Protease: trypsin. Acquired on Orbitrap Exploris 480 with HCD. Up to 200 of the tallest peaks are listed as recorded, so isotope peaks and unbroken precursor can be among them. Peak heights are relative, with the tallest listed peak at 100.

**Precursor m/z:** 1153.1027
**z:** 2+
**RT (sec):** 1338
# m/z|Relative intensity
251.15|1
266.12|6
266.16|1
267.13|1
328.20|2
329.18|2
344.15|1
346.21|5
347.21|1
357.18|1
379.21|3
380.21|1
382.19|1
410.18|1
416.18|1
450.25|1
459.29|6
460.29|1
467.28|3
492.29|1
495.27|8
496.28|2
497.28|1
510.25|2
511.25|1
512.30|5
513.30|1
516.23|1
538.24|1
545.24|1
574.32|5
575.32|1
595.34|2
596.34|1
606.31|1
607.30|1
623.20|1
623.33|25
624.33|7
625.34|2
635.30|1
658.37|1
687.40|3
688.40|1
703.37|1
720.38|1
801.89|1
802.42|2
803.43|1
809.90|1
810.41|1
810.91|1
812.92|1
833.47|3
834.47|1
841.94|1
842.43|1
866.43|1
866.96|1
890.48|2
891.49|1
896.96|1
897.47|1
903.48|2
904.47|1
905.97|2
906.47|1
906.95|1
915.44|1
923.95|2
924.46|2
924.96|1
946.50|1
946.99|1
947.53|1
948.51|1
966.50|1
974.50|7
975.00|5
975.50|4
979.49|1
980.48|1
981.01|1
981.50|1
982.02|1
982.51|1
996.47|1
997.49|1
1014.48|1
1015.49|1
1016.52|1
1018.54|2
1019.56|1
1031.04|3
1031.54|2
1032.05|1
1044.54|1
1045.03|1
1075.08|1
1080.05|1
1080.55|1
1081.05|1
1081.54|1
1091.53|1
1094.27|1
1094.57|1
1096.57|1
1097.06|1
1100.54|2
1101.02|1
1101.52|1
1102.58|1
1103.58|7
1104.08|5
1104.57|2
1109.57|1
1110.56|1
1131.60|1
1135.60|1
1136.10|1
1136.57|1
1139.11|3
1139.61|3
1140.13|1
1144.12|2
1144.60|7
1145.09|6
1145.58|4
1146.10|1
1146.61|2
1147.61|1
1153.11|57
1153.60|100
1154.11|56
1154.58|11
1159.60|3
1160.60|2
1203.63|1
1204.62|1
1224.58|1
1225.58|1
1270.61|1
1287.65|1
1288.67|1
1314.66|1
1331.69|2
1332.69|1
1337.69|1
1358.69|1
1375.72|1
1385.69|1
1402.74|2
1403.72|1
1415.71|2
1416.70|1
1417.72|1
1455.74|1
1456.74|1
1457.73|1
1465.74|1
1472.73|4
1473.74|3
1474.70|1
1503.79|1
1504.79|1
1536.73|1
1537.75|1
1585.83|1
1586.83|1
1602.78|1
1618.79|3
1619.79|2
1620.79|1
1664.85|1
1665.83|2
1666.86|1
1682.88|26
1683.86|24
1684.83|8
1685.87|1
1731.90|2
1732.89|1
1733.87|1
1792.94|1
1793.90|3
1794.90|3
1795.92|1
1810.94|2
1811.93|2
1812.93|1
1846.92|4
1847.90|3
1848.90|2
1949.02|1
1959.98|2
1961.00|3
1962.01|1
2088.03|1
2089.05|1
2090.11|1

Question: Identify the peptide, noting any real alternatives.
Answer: IMIHQPLGGAQGQATDIDIQAK (99%)

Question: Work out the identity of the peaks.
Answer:
251.15	internal-IH
266.12	internal-HQ
267.13	internal-HQ 13C
328.20	y3-H2O+
329.18	y3-NH3+
344.15	internal-DID
346.21	y3+
347.21	y3+ 13C
357.18	internal-DIQ
379.21	internal-IHQ
380.21	internal-IHQ 13C
382.19	internal-MIH
416.18	internal-QATD
459.29	y4+
460.29	y4+ 13C
467.28	a4+
495.27	b4+
496.28	b4+ 13C
497.28	b4+ 13C2
510.25	internal-MIHQ
511.25	internal-MIHQ 13C
574.32	y5+
575.32	y5+ 13C
595.34	a5+
596.34	a5+ 13C
606.31	b5-NH3+
607.30	b5-NH3+ 13C
623.33	b5+
624.33	b5+ 13C
625.34	b5+ 13C2
687.40	y6+
688.40	y6+ 13C
703.37	b6-NH3+
720.38	b6+
802.42	y7+
803.43	y7+ 13C
809.90	b16++
810.41	b16++ 13C
810.91	b16++ 13C2
833.47	b7+
834.47	b7+ 13C
841.94	y17++
842.43	y17++ 13C
866.43	b17++
890.48	b8+
896.96	y18-H2O++
897.47	y18-H2O++ 13C
903.48	y8+
905.97	y18++
906.47	y18++ 13C
915.44	b18-NH3++
923.95	b18++
924.46	b18++ 13C
924.96	b18++ 13C2
947.53	b9+
974.50	y9+
975.50	y9+ 13C
1018.54	b10+
1031.04	y20++
1031.54	y20++ 13C
1032.05	y20++ 13C2
1044.54	b20++
1045.03	b20++ 13C
1080.05	b21++
1080.55	b21++ 13C
1081.05	b21++ 13C2
1096.57	y21++
1097.06	y21++ 13C
1102.58	y10+
1144.12	precursor-H2O++
1144.60	precursor-NH3++
1145.09	precursor-NH3++ 13C
1145.58	precursor-NH3++ 13C2
1146.61	b11+
1147.61	b11+ 13C
1153.11	precursor++
1153.60	precursor++ 13C
1154.11	precursor++ 13C2
1159.60	y11+
1160.60	y11+ 13C
1203.63	b12+
1204.62	b12+ 13C
1270.61	y12-NH3+
1287.65	y12+
1314.66	b13-NH3+
1331.69	b13+
1332.69	b13+ 13C
1358.69	y13+
1385.69	b14-NH3+
1402.74	b14+
1415.71	y14+
1455.74	y15-NH3+
1456.74	y15-NH3+ 13C
1457.73	y15-NH3+ 13C2
1472.73	y15+
1473.74	y15+ 13C
1503.79	b15+
1504.79	b15+ 13C
1585.83	y16+
1586.83	y16+ 13C
1618.79	b16+
1619.79	b16+ 13C
1620.79	b16+ 13C2
1664.85	y17-H2O+
1665.83	y17-NH3+
1682.88	y17+
1731.90	b17+
1732.89	b17+ 13C
1792.94	y18-H2O+
1793.90	y18-NH3+
1794.90	y18-NH3+ 13C
1795.92	y18-NH3+ 13C2
1810.94	y18+
1811.93	y18+ 13C
1812.93	y18+ 13C2
1846.92	b18+
1959.98	b19+
2088.03	b20+

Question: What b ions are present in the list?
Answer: b4, b5, b6, b7, b8, b9, b10, b11, b12, b13, b14, b15, b16, b17, b18, b19, b20 and b21.

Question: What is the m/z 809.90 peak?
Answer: Assignment for m/z 809.90: b16++, i.e. the first 16 residues (IMIHQPLGGAQGQATD), charge 2+.

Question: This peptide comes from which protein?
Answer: ATP-dependent Clp protease proteolytic subunit 2 (clpP2, O30612), residues 119 to 140.